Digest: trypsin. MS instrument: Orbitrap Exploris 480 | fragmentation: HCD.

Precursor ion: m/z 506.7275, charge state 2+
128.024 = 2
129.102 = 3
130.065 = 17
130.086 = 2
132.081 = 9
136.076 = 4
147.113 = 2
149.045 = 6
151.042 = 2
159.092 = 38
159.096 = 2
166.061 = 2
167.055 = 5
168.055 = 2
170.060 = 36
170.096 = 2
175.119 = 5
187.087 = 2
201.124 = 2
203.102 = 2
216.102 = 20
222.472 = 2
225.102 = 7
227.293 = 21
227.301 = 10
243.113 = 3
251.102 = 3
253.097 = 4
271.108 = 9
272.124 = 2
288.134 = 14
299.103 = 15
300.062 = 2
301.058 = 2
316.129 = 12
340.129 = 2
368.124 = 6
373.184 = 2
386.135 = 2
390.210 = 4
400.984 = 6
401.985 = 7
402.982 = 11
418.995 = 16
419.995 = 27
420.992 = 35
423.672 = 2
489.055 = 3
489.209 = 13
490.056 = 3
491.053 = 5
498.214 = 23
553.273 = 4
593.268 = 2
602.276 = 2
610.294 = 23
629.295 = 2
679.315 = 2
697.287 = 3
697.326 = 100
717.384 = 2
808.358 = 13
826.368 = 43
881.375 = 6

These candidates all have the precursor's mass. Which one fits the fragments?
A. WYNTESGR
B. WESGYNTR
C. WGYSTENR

Answer B: WESGYNTR. Matched ions (b and y): 2 for A, 7 for B and 2 for C.

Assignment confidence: firm, 99%
Peak identities: 697.326 [y6]; 826.368 [y7]; 159.092 [imm. W]; 610.294 [y5]; 498.214 [p-NH3++]; 288.134 [a2]; 808.358 [y7-H2O]; 316.129 [b2]; 175.119 [y1]; 390.210 [y3]; 136.076 [imm. Y]; 553.273 [y4]; 373.184 [y3-NH3]; 593.268 [y5-NH3]; 679.315 [y6-H2O]